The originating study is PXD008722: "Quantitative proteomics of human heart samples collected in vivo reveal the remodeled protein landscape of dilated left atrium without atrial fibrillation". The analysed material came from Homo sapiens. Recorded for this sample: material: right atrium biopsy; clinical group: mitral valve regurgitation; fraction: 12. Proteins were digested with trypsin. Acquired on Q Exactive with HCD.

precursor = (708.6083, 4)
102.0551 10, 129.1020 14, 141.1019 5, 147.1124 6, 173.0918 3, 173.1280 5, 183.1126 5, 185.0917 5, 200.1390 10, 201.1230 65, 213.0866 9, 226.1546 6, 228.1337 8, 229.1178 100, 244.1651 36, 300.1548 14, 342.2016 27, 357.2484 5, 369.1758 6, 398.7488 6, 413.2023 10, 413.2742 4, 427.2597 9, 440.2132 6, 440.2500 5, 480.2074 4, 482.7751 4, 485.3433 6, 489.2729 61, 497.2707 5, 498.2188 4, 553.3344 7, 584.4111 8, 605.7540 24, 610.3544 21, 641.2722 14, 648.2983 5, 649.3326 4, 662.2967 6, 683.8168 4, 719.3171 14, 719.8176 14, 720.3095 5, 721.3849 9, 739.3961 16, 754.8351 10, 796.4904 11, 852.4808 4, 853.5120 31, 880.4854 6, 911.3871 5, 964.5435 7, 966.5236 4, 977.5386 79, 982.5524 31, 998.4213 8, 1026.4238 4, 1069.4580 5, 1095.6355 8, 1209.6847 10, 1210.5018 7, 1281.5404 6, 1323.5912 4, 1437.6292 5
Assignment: VEAPSLDVHM(+15.99)DSPDINIEGPDVKIPK
P(correct): 90%
Next best: n/a
Modifications: oxidation on M10
Theoretical neutral mass: 2830.4059 Da
Mass error: -0.6 ppm
Protein's organism: Homo sapiens
Residues the ladder does not order: V1-E2, P4-I15, P20-D21
Peak identities: 229.1178 (b2), 201.1230 (a2), 244.1651 (y2), 853.5120 (y8), 982.5524 (y9), 300.1548 (b3), 129.1020 (y1-H2O), 796.4904 (y7), 413.2023 (int. PSLD), 200.1390 (int. IN-CO), 102.0551 (Imm-E), 1209.6847 (y11), 427.2597 (y8 2+), 213.0866 (int. PD), 1095.6355 (y10), 228.1337 (int. IN), 584.4111 (y5), 964.5435 (y9-H2O), 553.3344 (int. PDVKI), 398.7488 (y7 2+), 440.2132 (int. PDIN), 226.1546 (y2-H2O), 147.1124 (y1), 369.1758 (int. GPDV), 485.3433 (y4), 357.2484 (y3), 185.0917 (int. PS), 440.2500 (int. PDVK), 649.3326 (int. PSLDVH), 482.7751 (y9-H2O 2+)